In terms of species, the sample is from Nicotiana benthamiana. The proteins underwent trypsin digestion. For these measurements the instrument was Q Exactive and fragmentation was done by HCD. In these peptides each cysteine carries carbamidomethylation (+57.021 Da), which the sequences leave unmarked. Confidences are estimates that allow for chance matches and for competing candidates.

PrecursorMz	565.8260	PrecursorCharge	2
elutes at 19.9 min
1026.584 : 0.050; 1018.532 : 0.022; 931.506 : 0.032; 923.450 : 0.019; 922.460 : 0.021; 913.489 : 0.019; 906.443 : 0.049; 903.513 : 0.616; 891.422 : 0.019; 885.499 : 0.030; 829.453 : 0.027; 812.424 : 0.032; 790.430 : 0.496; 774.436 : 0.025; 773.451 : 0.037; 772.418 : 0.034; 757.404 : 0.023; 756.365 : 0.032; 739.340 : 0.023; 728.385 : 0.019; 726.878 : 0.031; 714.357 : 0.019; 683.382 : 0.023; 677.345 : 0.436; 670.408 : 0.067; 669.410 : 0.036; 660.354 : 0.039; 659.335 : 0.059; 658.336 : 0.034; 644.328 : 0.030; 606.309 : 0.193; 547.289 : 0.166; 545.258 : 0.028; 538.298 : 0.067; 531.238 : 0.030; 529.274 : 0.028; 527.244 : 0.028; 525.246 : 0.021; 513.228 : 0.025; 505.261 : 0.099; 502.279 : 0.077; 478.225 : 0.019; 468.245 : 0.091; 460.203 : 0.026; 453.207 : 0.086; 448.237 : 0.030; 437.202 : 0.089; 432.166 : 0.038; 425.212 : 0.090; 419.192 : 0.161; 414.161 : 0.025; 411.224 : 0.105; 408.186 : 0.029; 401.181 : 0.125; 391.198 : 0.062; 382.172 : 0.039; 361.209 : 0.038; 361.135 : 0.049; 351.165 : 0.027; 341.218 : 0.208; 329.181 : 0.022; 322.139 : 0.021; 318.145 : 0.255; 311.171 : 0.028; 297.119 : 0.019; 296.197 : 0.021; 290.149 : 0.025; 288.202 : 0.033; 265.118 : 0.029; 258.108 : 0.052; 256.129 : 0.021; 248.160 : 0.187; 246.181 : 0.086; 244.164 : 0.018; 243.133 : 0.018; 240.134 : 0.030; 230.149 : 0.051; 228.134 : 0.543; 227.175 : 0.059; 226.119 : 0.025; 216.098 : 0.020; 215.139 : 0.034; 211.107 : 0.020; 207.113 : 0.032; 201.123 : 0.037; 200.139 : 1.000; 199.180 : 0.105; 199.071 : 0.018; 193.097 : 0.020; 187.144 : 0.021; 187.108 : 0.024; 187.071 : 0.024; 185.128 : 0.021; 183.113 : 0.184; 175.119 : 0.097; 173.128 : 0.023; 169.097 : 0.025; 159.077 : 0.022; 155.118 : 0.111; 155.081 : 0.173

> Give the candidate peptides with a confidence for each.
NIIIATGSDVK
Match confidence: near certain, 99%

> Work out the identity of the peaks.
* 159.077 = internal TG
* 185.128 = internal IA
* 199.180 = internal II-CO
* 200.139 = a2+
* 211.107 = b2-NH3+
* 227.175 = internal II
* 228.134 = b2+
* 246.181 = y2+
* 341.218 = b3+
* 361.135 = internal TGSD
* 361.209 = y3+
* 448.237 = y4+
* 505.261 = y5+
* 606.309 = y6+
* 659.335 = y7-H2O+
* 677.345 = y7+
* 772.418 = y8-H2O+
* 790.430 = y8+
* 885.499 = y9-H2O+
* 903.513 = y9+

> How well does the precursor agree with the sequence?
The theoretical m/z is 565.8244, which gives an error of +2.8 ppm.

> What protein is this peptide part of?
Dihydrolipoyl dehydrogenase (LOC104225038, A0A1U7WCY2, Nicotiana sylvestris), residues 176 to 186; the same sequence is also encoded elsewhere (other genes: 4).